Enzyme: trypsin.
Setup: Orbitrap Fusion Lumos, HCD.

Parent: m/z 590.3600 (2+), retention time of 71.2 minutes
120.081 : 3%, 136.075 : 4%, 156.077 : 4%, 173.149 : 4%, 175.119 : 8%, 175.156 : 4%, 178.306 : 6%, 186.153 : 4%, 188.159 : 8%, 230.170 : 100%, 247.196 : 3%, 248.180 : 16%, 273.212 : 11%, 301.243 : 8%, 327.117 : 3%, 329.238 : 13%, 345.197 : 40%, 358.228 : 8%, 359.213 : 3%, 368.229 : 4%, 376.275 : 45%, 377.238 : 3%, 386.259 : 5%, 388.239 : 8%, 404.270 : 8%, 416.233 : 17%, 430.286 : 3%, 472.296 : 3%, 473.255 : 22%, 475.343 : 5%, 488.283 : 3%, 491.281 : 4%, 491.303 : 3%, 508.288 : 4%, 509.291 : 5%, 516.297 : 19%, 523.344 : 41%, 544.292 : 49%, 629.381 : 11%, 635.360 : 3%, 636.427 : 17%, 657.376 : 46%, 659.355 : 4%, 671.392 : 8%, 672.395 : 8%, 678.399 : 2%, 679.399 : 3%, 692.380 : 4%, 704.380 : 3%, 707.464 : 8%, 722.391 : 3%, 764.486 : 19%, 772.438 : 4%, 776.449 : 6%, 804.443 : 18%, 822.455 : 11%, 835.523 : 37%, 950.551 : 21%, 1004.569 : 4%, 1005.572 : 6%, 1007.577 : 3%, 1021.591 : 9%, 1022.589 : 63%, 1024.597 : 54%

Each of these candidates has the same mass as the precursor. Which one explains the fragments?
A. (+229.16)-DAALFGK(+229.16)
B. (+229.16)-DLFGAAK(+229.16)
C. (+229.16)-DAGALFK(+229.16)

C: (+229.16)-DAGALFK(+229.16). b and y ion matches: 6 for A, 4 for B and 12 for C.

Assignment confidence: confident
Marked peaks: 120.08 F immonium, 230.17 intact tag, 345.20 b1, 376.28 y1, 388.24 a2, 416.23 b2, 473.26 b3, 516.30 a4, 523.34 y2, 544.29 b4, 629.38 a5, 636.43 y3, 657.38 b5, 707.46 y4, 764.49 y5, 776.45 a6, 804.44 b6, 835.52 y6